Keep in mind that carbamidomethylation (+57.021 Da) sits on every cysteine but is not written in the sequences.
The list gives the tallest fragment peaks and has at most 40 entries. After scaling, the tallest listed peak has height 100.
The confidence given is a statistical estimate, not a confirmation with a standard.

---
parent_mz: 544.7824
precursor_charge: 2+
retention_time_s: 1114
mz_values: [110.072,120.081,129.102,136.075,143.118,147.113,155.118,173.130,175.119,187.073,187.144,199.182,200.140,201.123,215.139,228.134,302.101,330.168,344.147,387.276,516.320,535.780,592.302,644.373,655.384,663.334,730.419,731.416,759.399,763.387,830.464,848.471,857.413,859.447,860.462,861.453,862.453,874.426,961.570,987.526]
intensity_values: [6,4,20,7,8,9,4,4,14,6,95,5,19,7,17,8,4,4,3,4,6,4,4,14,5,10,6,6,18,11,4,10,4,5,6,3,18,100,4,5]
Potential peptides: {"TLDDQELVR": 0.80, "TIDDQELVR": 0.15}
Peak labels, assuming the first: y1 +R 175.119; y3 +LV 387.276; y4 +E 516.320; y5 +Q 644.373; y6 +D 759.399; y7 +D 874.426; y8 +L 987.526; b2 +TL 215.139; b3 +D 330.168; y7-NH3 857.413; a2 187.144; p-H2O 2+ 535.780; int. LDD 344.147

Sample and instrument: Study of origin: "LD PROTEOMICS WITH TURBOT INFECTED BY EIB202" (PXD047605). Sample organism: Scophthalmus maximus. Sample conditions: material: liver lipid droplets; time: 48 hours post-injection; treatment: PBS injection (control). The digestion used trypsin. Fragmentation by HCD; spectra measured on Q Exactive HF.